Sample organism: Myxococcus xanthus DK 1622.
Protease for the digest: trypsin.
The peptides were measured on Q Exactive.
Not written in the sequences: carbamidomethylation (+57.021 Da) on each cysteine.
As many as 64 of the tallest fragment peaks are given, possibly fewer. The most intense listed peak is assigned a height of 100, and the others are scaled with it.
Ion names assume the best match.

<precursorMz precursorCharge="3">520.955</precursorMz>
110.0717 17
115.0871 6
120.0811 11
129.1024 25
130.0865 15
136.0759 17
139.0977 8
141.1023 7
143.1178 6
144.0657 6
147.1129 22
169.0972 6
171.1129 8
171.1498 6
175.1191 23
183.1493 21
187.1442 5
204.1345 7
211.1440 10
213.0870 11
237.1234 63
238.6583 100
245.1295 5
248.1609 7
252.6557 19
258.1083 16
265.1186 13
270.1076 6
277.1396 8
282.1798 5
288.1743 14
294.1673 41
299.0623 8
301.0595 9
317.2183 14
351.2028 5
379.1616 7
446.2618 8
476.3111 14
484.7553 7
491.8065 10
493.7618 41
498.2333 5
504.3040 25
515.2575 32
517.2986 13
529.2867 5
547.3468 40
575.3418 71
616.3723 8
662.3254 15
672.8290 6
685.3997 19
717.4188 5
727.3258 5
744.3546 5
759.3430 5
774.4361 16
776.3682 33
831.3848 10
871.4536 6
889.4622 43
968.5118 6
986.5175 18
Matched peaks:
147.1129,y1 +K
317.2183,y3 +GI
446.2618,y4 +E
517.2986,y5 +A
616.3723,y6 +V
717.4188,y7 +T
774.4361,y8 +G
889.4622,y9 +N[+0.9840]
986.5175,y10 +P
493.7618,y10^2+
294.1673,b2 +RH
504.3040,b4 +PL
252.6557,b4^2+
575.3418,b5 +A
288.1743,b5^2+
129.1024,y1-H2O
130.0865,y1-NH3
871.4536,y9-H2O
968.5118,y10-H2O
484.7553,y10-H2O^2+
277.1396,b2-NH3
476.3111,a4
547.3468,a5
141.1023,int AP-CO
143.1178,int VA-CO
169.0972,int AP
171.1129,int VA
183.1493,int PL-CO
211.1440,int PL
213.0870,int PN[+0.9840]
258.1083,int AEG
270.1076,int PN[+0.9840]G
282.1798,int PLA
110.0717,Imm-H
Leading candidate: RHPLAPN[+0.9840]GTVAEGIK - firm
Monoisotopic mass: 1559.8420 Da; Bonds covered: 11 of 14; Source protein: Nucleotide-binding protein MXAN_6564 (MXAN_6564, Q1CY37); Neutral mass: 1559.843 Da